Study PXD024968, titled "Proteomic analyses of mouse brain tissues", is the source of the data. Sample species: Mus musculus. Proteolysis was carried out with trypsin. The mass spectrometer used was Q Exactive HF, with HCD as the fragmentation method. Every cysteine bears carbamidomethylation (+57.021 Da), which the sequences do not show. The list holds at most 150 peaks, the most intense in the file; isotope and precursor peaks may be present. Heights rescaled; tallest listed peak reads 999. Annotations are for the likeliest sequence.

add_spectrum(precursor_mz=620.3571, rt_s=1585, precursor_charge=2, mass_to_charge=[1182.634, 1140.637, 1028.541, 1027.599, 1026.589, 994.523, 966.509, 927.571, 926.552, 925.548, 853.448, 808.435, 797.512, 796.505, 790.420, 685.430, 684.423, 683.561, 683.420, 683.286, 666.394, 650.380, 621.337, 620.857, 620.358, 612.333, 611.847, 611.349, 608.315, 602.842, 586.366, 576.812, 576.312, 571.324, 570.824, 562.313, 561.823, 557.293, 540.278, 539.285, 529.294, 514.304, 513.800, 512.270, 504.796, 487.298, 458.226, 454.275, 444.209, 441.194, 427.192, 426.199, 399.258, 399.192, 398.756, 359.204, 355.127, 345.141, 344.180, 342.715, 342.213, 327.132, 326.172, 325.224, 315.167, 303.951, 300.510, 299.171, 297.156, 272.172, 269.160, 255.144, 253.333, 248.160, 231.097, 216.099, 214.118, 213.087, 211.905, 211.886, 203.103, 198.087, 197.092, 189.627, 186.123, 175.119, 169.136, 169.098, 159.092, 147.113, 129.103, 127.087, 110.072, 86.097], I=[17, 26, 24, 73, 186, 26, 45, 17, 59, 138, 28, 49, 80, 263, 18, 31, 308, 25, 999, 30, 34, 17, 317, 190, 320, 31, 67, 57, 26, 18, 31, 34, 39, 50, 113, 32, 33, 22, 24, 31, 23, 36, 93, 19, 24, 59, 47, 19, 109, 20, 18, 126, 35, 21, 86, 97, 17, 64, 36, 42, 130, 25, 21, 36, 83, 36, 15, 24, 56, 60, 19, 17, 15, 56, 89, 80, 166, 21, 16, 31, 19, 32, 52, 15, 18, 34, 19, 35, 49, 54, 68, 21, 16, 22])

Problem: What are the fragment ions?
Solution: y1 = 175.119 | y2 = 272.172 | y3 = 359.204 | y4 = 487.298 | y5 = 586.366 | y6 = 683.420 | y6++ = 342.213 | y7 = 796.505 | y7++ = 398.756 | y8 = 925.548 | y9 = 1026.589 | y9++ = 513.800 | y10 = 1140.637 | y10++ = 570.824 | b2 = 214.118 | b3 = 315.167 | b4 = 444.209 | b5 = 557.293 | y2-NH3 = 255.144 | y6-NH3 = 666.394 | y8-H2O++ = 454.275 | y9-H2O++ = 504.796 | y10-H2O++ = 561.823 | y10-NH3++ = 562.313 | b2-NH3 = 197.092 | b3-H2O = 297.156 | b4-H2O = 426.199 | b5-H2O = 539.285 | a2 = 186.123 | p-H2O++ = 611.349 | p-NH3++ = 611.847 | p++ = 620.358 | int(NT-H2O) = 198.087 | int(TE-CO) = 203.103 | int(TE-H2O) = 213.087 | int(NT) = 216.099 | int(TE) = 231.097 | int(PVK) = 325.224 | int(TEL-H2O) = 326.172 | int(NTE-H2O) = 327.132 | int(TEL) = 344.180 | int(NTE) = 345.141 | int(NTEL) = 458.226 | L/I immonium = 86.097 | y6++ isotope = 342.715 | y7++ isotope = 399.258 | y9++ isotope = 514.304 | y10++ isotope = 571.324 | p++ isotope = 620.857 | y6 isotope = 684.423 | y6 2nd isotope = 685.430 | y7 isotope = 797.512 | y8 isotope = 926.552 | y9 isotope = 1027.599

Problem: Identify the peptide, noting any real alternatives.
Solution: VNTELPVKSPR
Confidence in the match: 0.99
Other possibilities: none found

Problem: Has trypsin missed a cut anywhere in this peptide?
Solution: Missed cleavage count: 1; located after K8.